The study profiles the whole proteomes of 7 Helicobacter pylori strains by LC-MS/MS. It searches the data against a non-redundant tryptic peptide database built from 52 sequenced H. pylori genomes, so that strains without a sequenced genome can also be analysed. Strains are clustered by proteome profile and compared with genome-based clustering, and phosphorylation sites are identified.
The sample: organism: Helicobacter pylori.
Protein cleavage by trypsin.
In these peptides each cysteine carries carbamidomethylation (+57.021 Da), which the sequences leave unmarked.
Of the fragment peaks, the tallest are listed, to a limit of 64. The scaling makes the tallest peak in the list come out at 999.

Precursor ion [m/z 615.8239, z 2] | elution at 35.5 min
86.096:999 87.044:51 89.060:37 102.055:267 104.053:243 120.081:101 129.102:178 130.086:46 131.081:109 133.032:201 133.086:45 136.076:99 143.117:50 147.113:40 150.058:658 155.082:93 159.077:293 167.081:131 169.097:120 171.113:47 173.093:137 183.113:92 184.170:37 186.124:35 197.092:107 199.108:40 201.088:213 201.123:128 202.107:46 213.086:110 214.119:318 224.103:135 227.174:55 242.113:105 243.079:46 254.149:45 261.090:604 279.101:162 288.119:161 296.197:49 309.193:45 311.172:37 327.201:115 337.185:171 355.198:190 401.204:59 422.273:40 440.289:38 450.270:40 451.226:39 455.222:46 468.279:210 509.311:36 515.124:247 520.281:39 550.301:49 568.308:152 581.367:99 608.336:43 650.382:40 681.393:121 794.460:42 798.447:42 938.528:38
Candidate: VNPGSIILSAEM
ID confidence: 0.99
Mods: none | Theoretical neutral mass: 1229.6326 Da | Intensity explained: 70% | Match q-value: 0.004 | Species: Helicobacter pylori | Observed mass: 1229.633 Da | Specificity: one end was not made by the enzyme | Residues the ladder does not order: V1-N2, G4-S5, L8-A10
What each peak is:
86.096 999 imm L/I
87.044 51 ?
89.060 37 ?
102.055 267 imm E
104.053 243 imm M
120.081 101 ?
129.102 178 ?
130.086 46 ?
131.081 109 internal SA-CO
133.032 201 ?
133.086 45 ?
136.076 99 ?
143.117 50 ?
147.113 40 ?
150.058 658 y(1)
155.082 93 internal PG
159.077 293 internal SA
167.081 131 ?
169.097 120 ?
171.113 47 ?
173.093 137 internal AE-CO
183.113 92 internal SI-H2O
184.170 37 ?
186.124 35 a(2)
197.092 107 b(2)-NH3
199.108 40 ?
201.088 213 internal AE
201.123 128 internal SI
202.107 46 ?
213.086 110 ?
214.119 318 b(2)
224.103 135 internal PGS-H2O
227.174 55 internal II
242.113 105 internal PGS
243.079 46 ?
254.149 45 ?
261.090 604 y(2)-H2O
279.101 162 y(2)
288.119 161 internal SAE
296.197 49 ?
309.193 45 ?
311.172 37 b(3)
327.201 115 ?
337.185 171 ?
355.198 190 internal PGSI
401.204 59 internal LSAE
422.273 40 ?
440.289 38 ?
450.270 40 ?
451.226 39 ?
455.222 46 b(5)
468.279 210 internal PGSII
509.311 36 ?
515.124 247 ?
520.281 39 ?
550.301 49 b(6)-H2O
568.308 152 b(6)
581.367 99 internal PGSIIL
608.336 43 ?
650.382 40 ?
681.393 121 b(7)
794.460 42 ?
798.447 42 ?
938.528 38 ?